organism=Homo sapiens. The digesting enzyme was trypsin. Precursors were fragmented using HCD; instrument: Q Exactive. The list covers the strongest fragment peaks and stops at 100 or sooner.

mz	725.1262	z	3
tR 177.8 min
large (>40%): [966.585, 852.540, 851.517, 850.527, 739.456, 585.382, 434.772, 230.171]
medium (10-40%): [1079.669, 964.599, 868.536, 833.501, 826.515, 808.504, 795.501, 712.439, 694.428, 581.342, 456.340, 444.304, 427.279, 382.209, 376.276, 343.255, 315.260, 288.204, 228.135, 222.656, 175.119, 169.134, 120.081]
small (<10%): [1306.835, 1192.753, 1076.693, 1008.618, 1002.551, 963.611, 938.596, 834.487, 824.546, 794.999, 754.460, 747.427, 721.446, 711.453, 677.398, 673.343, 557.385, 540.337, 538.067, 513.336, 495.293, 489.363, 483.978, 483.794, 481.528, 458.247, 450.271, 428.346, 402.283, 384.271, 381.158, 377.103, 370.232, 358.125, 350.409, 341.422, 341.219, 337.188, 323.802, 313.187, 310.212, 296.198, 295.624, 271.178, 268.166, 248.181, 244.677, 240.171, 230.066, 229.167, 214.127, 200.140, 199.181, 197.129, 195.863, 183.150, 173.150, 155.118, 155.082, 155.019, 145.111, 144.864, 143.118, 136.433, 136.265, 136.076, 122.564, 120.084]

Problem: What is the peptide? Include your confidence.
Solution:
#1 [TMT6plex]-ILEPGLNILIPVLDRIR (prob. 0.99)

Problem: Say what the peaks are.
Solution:
int(PG)	155.082
int(PV-CO)	169.134
y1+	175.119
int(PV)	197.129
int(LN-CO)	200.140
y3++	222.656
int(LN)	228.135
cleaved tag	230.171
int(PGL)	268.166
y2-NH3+	271.178
y2+	288.204
int(IPV)	310.212
a1+	315.260
int(LNI)	341.219
b1+	343.255
int(PGLN)	382.209
y3-NH3+	427.279
a2+	428.346
y7++	434.772
y3+	444.304
b2+	456.340
int(PGLNI)	495.293
a3+	557.385
int(PVLDR)	581.342
b3+	585.382
int(PVLDRI)	694.428
b5-H2O+	721.446
b5+	739.456
y6-NH3+	754.460
y14++	794.999
y14++ isotope	795.501
a6+	824.546
y7-H2O+	850.527
y7-NH3+	851.517
b6+	852.540
y7+	868.536
y8-H2O+	963.611
y8-NH3+	964.599
b7+	966.585
y9-H2O+	1076.693
b8+	1079.669
b9+	1192.753

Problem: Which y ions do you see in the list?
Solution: y1, y2, y3, y7 and y14.

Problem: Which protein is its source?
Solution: Stomatin-like protein 2, mitochondrial (STOML2, Q9UJZ1), residues 58 to 74.

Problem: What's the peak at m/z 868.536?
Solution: That peak, m/z 868.536, is y7+: the last 7 residues (PVLDRIR), charge 1+.

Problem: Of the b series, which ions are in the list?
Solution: b1, b2, b3, b5, b6, b7, b8 and b9.